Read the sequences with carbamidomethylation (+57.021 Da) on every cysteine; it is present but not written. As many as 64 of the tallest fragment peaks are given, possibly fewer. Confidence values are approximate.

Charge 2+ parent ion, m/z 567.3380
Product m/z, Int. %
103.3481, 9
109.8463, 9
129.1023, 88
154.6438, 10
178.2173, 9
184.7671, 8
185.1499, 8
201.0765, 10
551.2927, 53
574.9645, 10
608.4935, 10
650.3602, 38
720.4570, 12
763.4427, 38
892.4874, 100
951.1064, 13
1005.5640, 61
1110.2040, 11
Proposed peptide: KLELVGVGYR [0.99]
Mods: none | Molecular formula: C52H88N14O14 | Calculated mass: 1132.6604 Da | Share of listed intensity explained: 58% | Backbone bonds with an ion: 5 of 9 | Precursor neutral mass: 1132.661 Da
Identified fragments: y(5) = 551.2927 | y(6) = 650.3602 | y(7) = 763.4427 | y(8) = 892.4874 | y(9) = 1005.5640

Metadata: The protease here was trypsin. Acquisition details: instrument Q Exactive, fragmentation HCD.